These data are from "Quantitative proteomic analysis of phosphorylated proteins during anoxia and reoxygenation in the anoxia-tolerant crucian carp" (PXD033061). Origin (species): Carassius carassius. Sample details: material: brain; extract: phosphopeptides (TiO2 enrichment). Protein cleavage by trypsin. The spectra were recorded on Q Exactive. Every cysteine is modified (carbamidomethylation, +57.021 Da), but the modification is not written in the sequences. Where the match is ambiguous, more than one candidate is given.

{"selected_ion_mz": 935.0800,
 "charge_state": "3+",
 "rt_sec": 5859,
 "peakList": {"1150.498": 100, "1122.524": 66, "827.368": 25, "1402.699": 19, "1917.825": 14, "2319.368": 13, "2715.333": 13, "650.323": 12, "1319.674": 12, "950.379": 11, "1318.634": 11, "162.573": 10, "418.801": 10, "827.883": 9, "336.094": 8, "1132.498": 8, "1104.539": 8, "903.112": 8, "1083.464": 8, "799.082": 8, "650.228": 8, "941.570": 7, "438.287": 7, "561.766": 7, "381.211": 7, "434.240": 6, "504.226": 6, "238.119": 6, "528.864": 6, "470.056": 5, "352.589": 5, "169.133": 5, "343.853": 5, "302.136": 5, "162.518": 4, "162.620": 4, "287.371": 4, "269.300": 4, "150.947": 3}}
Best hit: SYRDEPSDLSPGT[+79.9663]PVPDEDSVVFSK (60%)
Neutral mass: 2802.218 Da
Peak identities: 336.094 -> PGT[+79.9663] internal; 381.211 -> y(3); 561.766 -> y(10)^2; 827.368 -> y(15)^2; 950.379 -> b(8); 1122.524 -> y(10); 1150.498 -> b(10); 1318.634 -> y(12)